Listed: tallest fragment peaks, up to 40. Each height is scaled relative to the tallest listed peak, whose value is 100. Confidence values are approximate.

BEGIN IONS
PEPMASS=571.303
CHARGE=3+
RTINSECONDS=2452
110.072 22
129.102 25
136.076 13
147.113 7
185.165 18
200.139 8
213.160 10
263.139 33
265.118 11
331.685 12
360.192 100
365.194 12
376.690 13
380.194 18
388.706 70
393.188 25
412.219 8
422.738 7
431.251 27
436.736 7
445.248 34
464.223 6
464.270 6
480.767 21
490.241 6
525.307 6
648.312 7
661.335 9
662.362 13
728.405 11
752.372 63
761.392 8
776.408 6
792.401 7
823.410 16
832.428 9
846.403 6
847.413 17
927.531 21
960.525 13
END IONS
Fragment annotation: [(360.192, "y3"), (388.706, "b7^2"), (752.372, "y7"), (445.248, "b8^2"), (263.139, "y2"), (393.188, "internal-PGTH"), (110.072, "Imm-H"), (480.767, "b9^2"), (380.194, "b7-NH3^2"), (823.410, "y8"), (376.690, "y7^2"), (960.525, "b9"), (662.362, "b6"), (331.685, "b6^2"), (365.194, "internal-LHN"), (412.219, "b4"), (792.401, "y15^2"), (648.312, "internal-PADLHN"), (436.736, "b8-NH3^2"), (490.241, "internal-PGTHP"), (776.408, "b7"), (525.307, "b5")]
Candidate: KPADLHNLAPGTHPPF
Probability: 0.99
Modified residues: none; Molecular formula: C79H118N22O21; Calculated mass: 1710.8842 Da; Matched intensity: 70%; From protein: Chloride intracellular channel protein 5 (CLIC5, Q9NZA1); Species: Homo sapiens

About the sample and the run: Source organism: Homo sapiens. The fragments were produced by HCD.